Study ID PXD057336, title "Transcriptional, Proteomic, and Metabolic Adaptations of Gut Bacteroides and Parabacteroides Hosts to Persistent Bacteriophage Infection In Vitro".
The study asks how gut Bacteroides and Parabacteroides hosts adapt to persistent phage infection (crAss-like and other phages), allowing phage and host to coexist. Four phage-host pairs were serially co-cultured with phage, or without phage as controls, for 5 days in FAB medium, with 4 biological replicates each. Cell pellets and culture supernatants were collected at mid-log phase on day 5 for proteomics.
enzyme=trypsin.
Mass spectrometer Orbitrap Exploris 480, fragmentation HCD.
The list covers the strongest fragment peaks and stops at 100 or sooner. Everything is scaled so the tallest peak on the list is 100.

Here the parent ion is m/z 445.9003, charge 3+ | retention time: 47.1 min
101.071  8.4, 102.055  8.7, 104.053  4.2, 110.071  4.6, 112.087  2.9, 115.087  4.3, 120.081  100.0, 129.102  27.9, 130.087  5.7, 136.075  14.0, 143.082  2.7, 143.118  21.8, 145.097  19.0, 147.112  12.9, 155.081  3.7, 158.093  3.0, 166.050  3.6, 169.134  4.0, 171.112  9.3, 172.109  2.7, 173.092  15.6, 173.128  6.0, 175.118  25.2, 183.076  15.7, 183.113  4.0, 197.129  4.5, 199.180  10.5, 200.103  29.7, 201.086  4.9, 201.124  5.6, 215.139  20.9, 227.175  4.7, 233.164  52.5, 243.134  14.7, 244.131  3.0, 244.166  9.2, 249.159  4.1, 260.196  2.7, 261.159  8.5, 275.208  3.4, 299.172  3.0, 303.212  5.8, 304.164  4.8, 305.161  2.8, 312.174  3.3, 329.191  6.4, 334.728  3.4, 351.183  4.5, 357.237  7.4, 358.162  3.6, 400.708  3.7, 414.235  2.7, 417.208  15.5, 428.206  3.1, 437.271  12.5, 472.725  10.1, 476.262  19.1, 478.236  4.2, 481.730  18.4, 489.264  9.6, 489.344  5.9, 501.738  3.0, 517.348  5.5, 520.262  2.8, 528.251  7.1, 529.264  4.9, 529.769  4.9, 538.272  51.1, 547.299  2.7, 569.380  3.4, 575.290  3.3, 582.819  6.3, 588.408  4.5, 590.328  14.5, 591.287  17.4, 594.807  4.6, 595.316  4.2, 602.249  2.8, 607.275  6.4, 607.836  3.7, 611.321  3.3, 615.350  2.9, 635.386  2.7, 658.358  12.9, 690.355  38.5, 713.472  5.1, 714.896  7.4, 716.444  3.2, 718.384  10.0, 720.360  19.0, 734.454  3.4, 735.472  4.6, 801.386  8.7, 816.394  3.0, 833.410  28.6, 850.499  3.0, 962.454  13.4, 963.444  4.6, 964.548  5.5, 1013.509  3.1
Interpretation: FILEDQTGKER 99%
Modifications: none | Molecular formula: C58H94N16O20 | Precursor mass error: -3.0 ppm | Matched intensity: 40% | Cleavages seen: 7 of 10 | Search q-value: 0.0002
Identified fragments: [(101.07, "imm Q"), (102.06, "imm E"), (112.09, "imm R-NH3"), (120.08, "imm F"), (158.09, "y(1)-NH3"), (175.12, "y(1)"), (233.16, "a(2)"), (261.16, "b(2)"), (304.16, "y(2)"), (351.18, "y(6)-NH3^2"), (358.16, "internal LED"), (417.21, "y(7)^2"), (472.73, "y(8)-H2O^2"), (481.73, "y(8)^2"), (529.26, "y(9)-H2O^2"), (529.77, "y(9)-H2O^2 13C"), (538.27, "y(9)^2"), (590.33, "y(5)"), (718.38, "y(6)"), (833.41, "y(7)"), (962.45, "y(8)")]
Another precursor seems to contribute: TAAENDFVTLKK [z=3] - y(1) 147.11, b(2) 173.09, b(3) 244.13, y(2) 275.21, y(5) 588.41, y(6) 735.47, y(7) 850.50, y(8) 964.55